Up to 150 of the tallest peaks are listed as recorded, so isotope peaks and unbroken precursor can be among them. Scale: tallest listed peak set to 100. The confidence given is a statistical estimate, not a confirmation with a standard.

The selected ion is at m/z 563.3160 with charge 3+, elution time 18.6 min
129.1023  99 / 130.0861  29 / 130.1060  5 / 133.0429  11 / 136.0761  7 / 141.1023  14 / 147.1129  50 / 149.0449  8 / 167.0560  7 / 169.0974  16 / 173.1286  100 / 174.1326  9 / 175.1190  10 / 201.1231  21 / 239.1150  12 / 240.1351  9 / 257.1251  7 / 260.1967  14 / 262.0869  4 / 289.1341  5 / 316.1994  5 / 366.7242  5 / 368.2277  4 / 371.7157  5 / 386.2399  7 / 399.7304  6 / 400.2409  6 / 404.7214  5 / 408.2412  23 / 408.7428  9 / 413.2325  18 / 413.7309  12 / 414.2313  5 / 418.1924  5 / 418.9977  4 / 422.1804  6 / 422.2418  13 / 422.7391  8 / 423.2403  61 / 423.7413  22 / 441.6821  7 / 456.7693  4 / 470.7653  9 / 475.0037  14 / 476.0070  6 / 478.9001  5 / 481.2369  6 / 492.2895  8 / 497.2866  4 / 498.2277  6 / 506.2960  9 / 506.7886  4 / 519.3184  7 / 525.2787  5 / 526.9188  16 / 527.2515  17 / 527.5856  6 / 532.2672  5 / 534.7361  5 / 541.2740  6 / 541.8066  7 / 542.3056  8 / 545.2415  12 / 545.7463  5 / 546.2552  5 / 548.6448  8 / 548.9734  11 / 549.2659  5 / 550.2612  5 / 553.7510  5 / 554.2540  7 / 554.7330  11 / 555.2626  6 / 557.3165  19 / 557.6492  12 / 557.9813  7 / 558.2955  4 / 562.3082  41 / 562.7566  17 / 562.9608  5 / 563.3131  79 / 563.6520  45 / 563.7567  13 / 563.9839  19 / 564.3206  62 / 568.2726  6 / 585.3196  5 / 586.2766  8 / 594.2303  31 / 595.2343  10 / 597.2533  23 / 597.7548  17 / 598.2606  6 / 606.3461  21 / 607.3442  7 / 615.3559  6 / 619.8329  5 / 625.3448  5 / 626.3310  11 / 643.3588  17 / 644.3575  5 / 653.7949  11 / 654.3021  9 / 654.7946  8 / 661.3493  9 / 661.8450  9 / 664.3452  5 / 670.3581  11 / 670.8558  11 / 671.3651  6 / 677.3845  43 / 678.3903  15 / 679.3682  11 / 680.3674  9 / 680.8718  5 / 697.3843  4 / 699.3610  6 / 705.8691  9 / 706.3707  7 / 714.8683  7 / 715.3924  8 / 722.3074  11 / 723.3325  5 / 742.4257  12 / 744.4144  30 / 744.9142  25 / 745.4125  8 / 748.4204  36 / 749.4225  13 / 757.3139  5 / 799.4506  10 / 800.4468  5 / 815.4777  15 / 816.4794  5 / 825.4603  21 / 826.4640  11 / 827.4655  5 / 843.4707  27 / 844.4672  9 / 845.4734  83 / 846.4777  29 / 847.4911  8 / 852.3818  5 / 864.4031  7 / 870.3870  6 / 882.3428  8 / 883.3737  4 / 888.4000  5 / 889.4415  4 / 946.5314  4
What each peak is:
129.1023,y1-H2O
130.0861,y1-NH3
130.1060,y1-H2O 13C
141.1023,internal PA-CO
147.1129,y1
169.0974,internal PA
173.1286,a2
174.1326,a2 13C
201.1231,b2
240.1351,internal PAA
260.1967,y2
371.7157,b6++
413.2325,b7-H2O++
413.7309,b7-H2O++ 13C
414.2313,b7-H2O++ 13C2
422.2418,b7++
423.2403,y9++
423.7413,y9++ 13C
470.7653,b8++
519.3184,y5
541.8066,b10++
542.3056,internal KREQ
557.3165,parent-H2O+++
557.6492,parent-H2O+++ 13C
557.9813,parent-H2O+++ 13C2
563.3131,parent+++
563.6520,parent+++ 13C
563.9839,parent+++ 13C2
585.3196,b11++
606.3461,y6
607.3442,y6 13C
619.8329,b12-H2O++
670.3581,b13-H2O++
670.8558,b13-H2O++ 13C
677.3845,y7
678.3903,y7 13C
705.8691,b14-H2O++
706.3707,b14-H2O++ 13C
714.8683,b14++
742.4257,b6
744.4144,y14++
744.9142,y14++ 13C
745.4125,y14++ 13C2
748.4204,y8
749.4225,y8 13C
815.4777,a7
816.4794,a7 13C
825.4603,b7-H2O
826.4640,b7-H2O 13C
827.4655,b7-H2O 13C2
843.4707,b7
844.4672,parent++
845.4734,y9
846.4777,y9 13C
946.5314,y10
Best hit: SLKREQTPAASSTAIK
Chance of being right: 0.99
Alternative assignments: none
PTMs: none
Monoisotopic mass: 1686.9264 Da
Backbone bonds with an ion: 9 of 15
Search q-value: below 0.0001
Stretches of unproven order: S1-L2, K3-Q6, S12-A14

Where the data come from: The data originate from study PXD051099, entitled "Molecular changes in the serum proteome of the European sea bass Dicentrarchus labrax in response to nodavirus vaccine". Sample from Dicentrarchus labrax. Experimental condition: material: blood serum. Digest: trypsin. Spectrometer: Orbitrap Exploris 480.